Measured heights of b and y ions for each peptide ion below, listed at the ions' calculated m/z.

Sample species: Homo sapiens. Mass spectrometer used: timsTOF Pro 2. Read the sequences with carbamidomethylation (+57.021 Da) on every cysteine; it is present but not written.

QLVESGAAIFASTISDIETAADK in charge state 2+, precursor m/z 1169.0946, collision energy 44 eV
404.214: 999 "y4+"
557.293: 950 "b5+"
869.473: 950 "b9+"
634.304: 934 "y6+"
685.352: 786 "b7+"
949.447: 786 "y9+"
1250.611: 672 "y12+"
1652.838: 540 "y16+"
1174.610: 426 "b12+"
747.388: 147 "y7+"
1468.717: 147 "y14+"

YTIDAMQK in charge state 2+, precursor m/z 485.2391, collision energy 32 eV
406.212: 999 "y3+"
806.408: 873 "y7+"
705.360: 547 "y6+"
477.249: 294 "y4+"
592.276: 231 "y5+"

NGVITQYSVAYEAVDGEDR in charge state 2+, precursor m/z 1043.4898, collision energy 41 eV
613.330: 999 "b6+"
384.224: 660 "b4+"
271.140: 636 "b3+"
776.394: 537 "b7+"
591.237: 495 "y5+"
962.494: 462 "b9+"
1033.531: 380 "b10+"
1196.595: 322 "b11+"
761.342: 281 "y7+"
1124.485: 248 "y10+"
1310.586: 231 "y12+"
890.385: 190 "y8+"
1053.448: 173 "y9+"
1473.649: 74 "y13+"

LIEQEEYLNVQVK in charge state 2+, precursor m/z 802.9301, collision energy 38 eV
587.351: 999 "y5+"
613.319: 381 "b5+"
356.218: 370 "b3+"
905.425: 347 "b7+"
484.277: 329 "b4+"
473.308: 318 "y4+"
742.362: 289 "b6+"
1378.685: 225 "y11+"
700.435: 214 "y6+"
1121.584: 202 "y9+"
1249.642: 115 "y10+"
374.240: 64 "y3+"
863.499: 52 "y7+"
1231.620: 52 "b10+"

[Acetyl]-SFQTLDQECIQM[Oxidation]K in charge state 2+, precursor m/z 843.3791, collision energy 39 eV
277.118: 999 "b2+"
1409.640: 856 "y11+"
506.225: 844 "b4+"
405.177: 738 "b3+"
1180.534: 476 "y9+"
1392.610: 464 "b11+"
1281.581: 357 "y10+"

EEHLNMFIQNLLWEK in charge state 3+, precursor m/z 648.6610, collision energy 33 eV
901.387: 999 "b7+"
623.278: 825 "b5+"
396.151: 816 "b3+"
754.319: 770 "b6+"
834.914: 724 "b13++"
571.769: 715 "b9++"
595.832: 697 "y9++"
462.235: 605 "y3+"
688.403: 568 "y5+"
1014.471: 504 "b8+"
509.235: 486 "b4+"
575.319: 467 "y4+"
802.446: 458 "y6+"
930.504: 348 "y7+"

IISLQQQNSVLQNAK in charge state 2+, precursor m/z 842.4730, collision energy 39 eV
227.175: 999 "b2+"
1129.596: 543 "y10+"
759.436: 528 "y7+"
573.336: 507 "y5+"
332.193: 492 "y3+"
1001.537: 485 "y9+"
925.510: 463 "b8+"
1370.739: 442 "y12+"
555.350: 405 "b5+"
1257.655: 398 "y11+"
683.409: 355 "b6+"
460.251: 319 "y4+"
672.404: 290 "y6+"
1012.542: 275 "b9+"
427.292: 181 "b4+"
873.479: 174 "y8+"
1457.771: 80 "y13+"

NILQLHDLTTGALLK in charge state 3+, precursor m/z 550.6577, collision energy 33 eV
711.919: 999 "y13++"
534.806: 602 "y10++"
816.519: 547 "y8+"
591.348: 489 "y11++"
260.197: 397 "y2+"
703.435: 382 "y7+"
655.377: 356 "y12++"
373.281: 309 "y3+"
501.340: 287 "y5+"
931.546: 283 "y9+"
768.461: 279 "y14++"
639.346: 253 "b12++"
228.134: 220 "b2+"
1068.605: 220 "y10+"
719.420: 206 "b6+"
602.387: 169 "y6+"
834.447: 169 "b7+"
947.531: 154 "b8+"
444.318: 121 "y4+"
1181.689: 121 "y11+"

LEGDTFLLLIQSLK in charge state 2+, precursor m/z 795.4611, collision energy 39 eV
814.540: 999 "y7+"
347.229: 959 "y3+"
475.287: 932 "y4+"
1290.767: 879 "y11+"
776.383: 773 "b7+"
415.182: 733 "b4+"
701.456: 613 "y6+"
588.372: 559 "y5+"

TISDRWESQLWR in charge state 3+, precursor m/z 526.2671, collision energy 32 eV
681.831: 999 "y10++"
818.416: 900 "y6+"
345.190: 732 "y5++"
474.282: 534 "y3+"
975.453: 485 "b8+"
602.341: 475 "y4+"
689.373: 287 "y5+"
1004.495: 89 "y7+"

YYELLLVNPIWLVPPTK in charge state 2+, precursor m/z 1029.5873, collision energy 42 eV
442.266: 999 "y4+"
894.497: 745 "b7+"
569.261: 674 "b4+"
682.345: 611 "b5+"
541.334: 571 "y5+"
1008.540: 571 "b8+"
456.177: 476 "b3+"
840.498: 460 "y7+"
1164.678: 452 "y10+"
795.429: 412 "b6+"
1404.756: 373 "b11+"
1376.830: 293 "y12+"
1263.746: 254 "y11+"
1050.635: 238 "y9+"
1489.914: 222 "y13+"
1616.909: 151 "b13+"

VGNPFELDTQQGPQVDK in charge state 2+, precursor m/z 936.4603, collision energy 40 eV
1115.533: 999 "y10+"
361.208: 732 "y3+"
771.400: 610 "y7+"
262.140: 595 "y2+"
586.320: 564 "y5+"
643.341: 541 "y6+"
757.388: 488 "b7+"
1228.617: 435 "y11+"
644.304: 404 "b6+"
515.261: 359 "b5+"
1229.580: 336 "b11+"
1357.659: 313 "y12+"
973.463: 229 "b9+"
872.415: 168 "b8+"
1000.506: 160 "y9+"
1601.781: 69 "y14+"